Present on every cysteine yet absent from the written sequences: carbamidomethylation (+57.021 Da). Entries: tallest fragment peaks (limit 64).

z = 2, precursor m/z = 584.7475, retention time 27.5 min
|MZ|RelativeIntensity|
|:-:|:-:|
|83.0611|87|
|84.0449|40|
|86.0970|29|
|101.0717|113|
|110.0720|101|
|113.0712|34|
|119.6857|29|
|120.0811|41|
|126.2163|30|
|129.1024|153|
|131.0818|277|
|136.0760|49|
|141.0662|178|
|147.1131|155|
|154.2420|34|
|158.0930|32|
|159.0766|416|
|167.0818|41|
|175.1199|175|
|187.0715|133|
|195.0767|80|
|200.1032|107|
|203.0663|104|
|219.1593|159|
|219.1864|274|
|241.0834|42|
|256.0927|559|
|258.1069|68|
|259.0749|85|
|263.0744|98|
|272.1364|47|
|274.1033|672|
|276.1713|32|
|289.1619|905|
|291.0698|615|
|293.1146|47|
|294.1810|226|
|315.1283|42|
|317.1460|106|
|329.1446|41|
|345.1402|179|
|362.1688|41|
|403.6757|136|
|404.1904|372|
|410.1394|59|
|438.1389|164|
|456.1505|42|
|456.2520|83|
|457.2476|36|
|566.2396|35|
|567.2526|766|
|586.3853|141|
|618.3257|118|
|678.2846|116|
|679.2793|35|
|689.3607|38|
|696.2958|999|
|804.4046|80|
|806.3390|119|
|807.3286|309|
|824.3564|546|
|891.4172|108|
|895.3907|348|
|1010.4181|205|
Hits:
* ASDAQEYDGGR: 99%
PTMs: none
Molecular formula: C46H69N15O21
Bonds covered: 8 of 10
Species: Drosophila melanogaster
Observed mass: 1167.480 Da
Residues whose order the peaks leave open: A1-S2
Explained peaks:
y6	696.2958
y3	289.1619
y5	567.2526
b3	274.1033
b3-H2O	256.0927
y7	824.3564
b2	159.0766
y4	404.1904
y8	895.3907
y7-NH3	807.3286
a2	131.0818
y9	1010.4181
b4	345.1402
b2-H2O	141.0662
y1	175.1199
y7-H2O 2+	403.6757
DA internal	187.0715
y7-H2O	806.3390
y6-H2O	678.2846
immonium Q	101.0717
AQ internal	200.1032
a4	317.1460
SD internal	203.0663
QE internal	258.1069
immonium Y	136.0760
EY internal	293.1146
y3-NH3	272.1364
DAQ internal	315.1283
AQE internal	329.1446
immonium E-H2O	84.0449
y1-NH3	158.0930

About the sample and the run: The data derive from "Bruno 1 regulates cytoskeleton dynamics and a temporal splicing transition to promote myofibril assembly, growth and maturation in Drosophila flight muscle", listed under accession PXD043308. Sample species: Drosophila melanogaster. Sample conditions: material: flight muscle. Protein cleavage by trypsin. For these measurements the instrument was Q Exactive HF and fragmentation was done by HCD.